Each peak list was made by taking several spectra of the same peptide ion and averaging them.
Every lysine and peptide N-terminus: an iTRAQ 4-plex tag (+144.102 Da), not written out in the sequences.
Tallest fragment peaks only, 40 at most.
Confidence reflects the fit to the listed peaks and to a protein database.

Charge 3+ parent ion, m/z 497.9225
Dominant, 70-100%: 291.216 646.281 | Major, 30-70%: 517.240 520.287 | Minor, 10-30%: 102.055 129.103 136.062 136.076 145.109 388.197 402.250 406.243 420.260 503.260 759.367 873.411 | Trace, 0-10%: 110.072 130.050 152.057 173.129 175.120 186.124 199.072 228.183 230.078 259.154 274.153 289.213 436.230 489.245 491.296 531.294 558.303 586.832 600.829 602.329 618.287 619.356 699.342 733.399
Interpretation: ENEEINVNDK, probability 99%
Mods: only the fixed ones
Theoretical neutral mass: 1490.7456 Da
Cleavages seen: 9 of 9
Ion assignments:
102.055,immonium E
145.109,whole tag
230.078,internal-ND
274.153,b1
291.216,y1
388.197,b2
406.243,y2
489.245,a3
503.260,y3-17
517.240,b3
520.287,y3
602.329,y4-17
618.287,a4
619.356,y4
646.281,b4
733.399,y5
759.367,b5
873.411,b6

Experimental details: The sample analysed here came from Plasmodium falciparum. Fragmentation = HCD.